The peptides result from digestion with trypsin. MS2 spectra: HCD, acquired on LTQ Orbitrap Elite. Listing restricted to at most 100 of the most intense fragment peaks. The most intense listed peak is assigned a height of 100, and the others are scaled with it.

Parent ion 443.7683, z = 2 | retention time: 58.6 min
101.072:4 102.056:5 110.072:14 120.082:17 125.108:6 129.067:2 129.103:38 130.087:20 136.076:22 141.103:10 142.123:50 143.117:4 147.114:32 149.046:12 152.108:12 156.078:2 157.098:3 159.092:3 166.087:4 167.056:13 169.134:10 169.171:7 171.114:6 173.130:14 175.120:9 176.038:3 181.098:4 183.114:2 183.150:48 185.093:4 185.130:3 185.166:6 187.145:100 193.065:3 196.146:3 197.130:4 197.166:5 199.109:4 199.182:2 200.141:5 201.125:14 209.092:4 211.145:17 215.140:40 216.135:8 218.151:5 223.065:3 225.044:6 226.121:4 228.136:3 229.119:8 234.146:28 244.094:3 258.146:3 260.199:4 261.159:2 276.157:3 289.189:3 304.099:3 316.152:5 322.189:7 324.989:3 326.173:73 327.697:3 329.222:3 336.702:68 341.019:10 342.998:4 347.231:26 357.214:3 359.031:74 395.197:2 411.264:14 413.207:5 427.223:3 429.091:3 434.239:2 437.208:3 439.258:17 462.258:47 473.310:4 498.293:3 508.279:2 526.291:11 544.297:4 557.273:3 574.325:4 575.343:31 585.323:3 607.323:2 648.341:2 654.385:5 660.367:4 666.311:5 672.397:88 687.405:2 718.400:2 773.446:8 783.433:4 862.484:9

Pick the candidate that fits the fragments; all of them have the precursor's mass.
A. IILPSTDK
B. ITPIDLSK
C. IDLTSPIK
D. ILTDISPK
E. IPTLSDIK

(B)

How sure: 99%
Ion assignments: 147.114: y1 +K; 234.146: y2 +S; 347.231: y3 +L; 462.258: y4 +D; 575.343: y5 +I; 672.397: y6 +P; 336.702: y6^2; 773.446: y7 +T; 215.140: b2 +IT; 129.103: y1-H2O; 130.087: y1-NH3; 216.135: y2-H2O; 329.222: y3-H2O; 654.385: y6-H2O; 327.697: y6-H2O^2; 197.130: b2-H2O; 187.145: a2; 171.114: int. TP-CO; 173.130: int. LS-CO; 181.098: int. TP-H2O; 183.114: int. LS-H2O; 183.150: int. PI-CO; 199.109: int. TP; 201.125: int. LS; 211.145: int. PI; 229.119: int. ID; 316.152: int. DLS; 326.173: int. PID; 427.223: int. TPID; 439.258: int. PIDL; 526.291: int. PIDLS